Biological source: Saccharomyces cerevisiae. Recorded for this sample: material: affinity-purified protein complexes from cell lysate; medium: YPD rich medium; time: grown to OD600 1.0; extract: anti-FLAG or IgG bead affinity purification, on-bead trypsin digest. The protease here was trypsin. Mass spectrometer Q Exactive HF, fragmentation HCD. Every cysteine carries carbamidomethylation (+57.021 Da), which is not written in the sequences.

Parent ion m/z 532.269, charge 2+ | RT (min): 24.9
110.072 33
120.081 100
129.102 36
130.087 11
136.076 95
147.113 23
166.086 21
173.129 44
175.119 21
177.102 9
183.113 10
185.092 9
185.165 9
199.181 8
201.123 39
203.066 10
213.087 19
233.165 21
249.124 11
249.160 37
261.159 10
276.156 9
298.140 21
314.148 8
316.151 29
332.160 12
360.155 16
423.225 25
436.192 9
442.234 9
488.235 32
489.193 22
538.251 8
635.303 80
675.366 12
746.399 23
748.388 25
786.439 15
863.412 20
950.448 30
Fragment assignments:
  147.113 y1
  276.156 y2
  423.225 y3
  538.251 y4
  635.303 y5
  748.388 y6
  863.412 y7
  950.448 y8
  201.123 b2
  316.151 b3
  129.102 y1-H2O
  130.087 y1-NH3
  183.113 b2-H2O
  298.140 b3-H2O
  173.129 a2
  185.092 internal PD-CO
  203.066 internal SD
  213.087 internal PD
  360.155 internal PDF
  120.081 immonium F
Peptide call: LSDLPDFEK
Probability correct: 0.99
PTMs: none
Molecular formula: C48H74N10O17
Theoretical neutral mass: 1062.5233 Da
Backbone bonds with an ion: 8 of 8
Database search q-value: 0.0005
Organism: Saccharomyces cerevisiae